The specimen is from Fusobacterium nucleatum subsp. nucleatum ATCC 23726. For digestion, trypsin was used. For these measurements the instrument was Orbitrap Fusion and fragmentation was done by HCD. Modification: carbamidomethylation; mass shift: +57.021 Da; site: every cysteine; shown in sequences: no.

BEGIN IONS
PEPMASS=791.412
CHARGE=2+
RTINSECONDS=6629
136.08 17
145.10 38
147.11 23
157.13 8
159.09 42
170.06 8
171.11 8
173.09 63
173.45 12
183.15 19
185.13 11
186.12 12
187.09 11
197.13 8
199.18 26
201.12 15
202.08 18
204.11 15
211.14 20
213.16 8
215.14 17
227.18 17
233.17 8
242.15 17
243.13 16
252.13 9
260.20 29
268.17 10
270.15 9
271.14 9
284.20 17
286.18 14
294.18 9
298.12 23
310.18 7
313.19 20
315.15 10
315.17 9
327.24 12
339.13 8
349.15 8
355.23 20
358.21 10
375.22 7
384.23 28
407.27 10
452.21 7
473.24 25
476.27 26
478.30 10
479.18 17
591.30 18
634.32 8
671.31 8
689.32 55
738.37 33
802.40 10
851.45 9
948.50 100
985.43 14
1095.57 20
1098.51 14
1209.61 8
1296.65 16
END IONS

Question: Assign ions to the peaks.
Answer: y8 = 948.50; b2 = 173.09; internal PIFDTD = 689.32; a2 = 145.10; y6 = 738.37; y2 = 260.20; y4 = 476.27; internal PIFD = 473.24; y1 = 147.11; y9 = 1095.57; y5 = 591.30; internal FDTD = 479.18; y11 = 1296.65; b3 = 286.18; internal FPI = 358.21; b3-H2O = 268.17; internal LSN = 315.17; y7 = 851.45; internal SNF = 349.15; y10 = 1209.61; b6 = 634.32; y3 = 375.22

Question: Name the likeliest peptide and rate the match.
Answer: TALSNFPIFDTDIK [confident, 99%]

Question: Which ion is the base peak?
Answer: At m/z 948.50: y8, corresponding to the last 8 residues (PIFDTDIK), charge 1+.

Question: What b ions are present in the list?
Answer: b2, b3 and b6.

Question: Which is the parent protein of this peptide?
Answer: Formimidoylglutamase (hutG, Q8RFN0), residues 68 to 81.